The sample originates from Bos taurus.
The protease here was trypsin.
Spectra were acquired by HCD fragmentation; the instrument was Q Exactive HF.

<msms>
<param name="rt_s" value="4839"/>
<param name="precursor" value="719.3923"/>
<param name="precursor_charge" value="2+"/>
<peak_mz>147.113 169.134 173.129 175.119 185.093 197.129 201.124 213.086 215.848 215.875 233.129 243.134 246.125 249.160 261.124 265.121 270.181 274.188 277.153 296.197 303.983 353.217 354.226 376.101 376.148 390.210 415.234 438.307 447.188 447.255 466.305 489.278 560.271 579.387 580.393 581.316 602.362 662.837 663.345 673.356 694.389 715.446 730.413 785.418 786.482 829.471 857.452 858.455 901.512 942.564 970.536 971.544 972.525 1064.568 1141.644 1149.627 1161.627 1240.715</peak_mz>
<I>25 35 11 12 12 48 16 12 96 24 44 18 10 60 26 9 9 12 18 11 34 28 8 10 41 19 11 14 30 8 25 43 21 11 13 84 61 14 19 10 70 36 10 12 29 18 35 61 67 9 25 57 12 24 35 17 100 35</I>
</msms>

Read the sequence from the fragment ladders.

Precursor at m/z 719.3923 and 2+, hence neutral mass 1436.770 Da.

In the y series, reading runs from the C-terminus and begins at water plus a proton (19.018):
y1 175.119: +156.101 = R
y3 390.210: +215.091 = a gap that fits N + T, or Q + S (order open)
y4 489.278: +99.068 = V
y5 602.362: +113.084 = L/I
y6 715.446: +113.084 = L/I
y7 786.482: +71.036 = A
y8 901.512: +115.030 = D
y9 1064.568: +163.056 = Y
y10 1161.627: +97.059 = P
What remains between the final y ion and the whole peptide (MH+)? 276.15 = a gap that fits L/I + Y (order open)

Stepping through the b ions from the N-terminus, beginning from a proton (1.007):
b2 277.153: +276.146 = a gap that fits L/I + Y (order open)
b? 1149.627: +872.474 = an unread stretch
How far from the last b ion to MH+ minus water? 270.14 = a gap that fits N + R (order open)

The complement of y 390.210 lies 101.05 from b 1149.627: T
The complement of y 175.119 lies 114.04 from b 1149.627: N

From these steps alone: [gap 276.146]PYDALLVTNR. Leu and Ile weigh the same, so both are written L.

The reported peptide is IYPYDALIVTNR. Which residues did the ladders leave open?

Gap 276.146 -> IY (276.147)
Whole peptide: calculated 1436.766 Da, measured 1436.770.

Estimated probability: 99%
Annotation:
175.119,y1
390.210,y3
489.278,y4
602.362,y5
715.446,y6
786.482,y7
901.512,y8
1064.568,y9
1161.627,y10
581.316,y10^2+
277.153,b2
1149.627,b10
249.160,a2
376.148,PYD internal
447.188,PYDA internal
560.271,PYDAL internal
673.356,PYDALI internal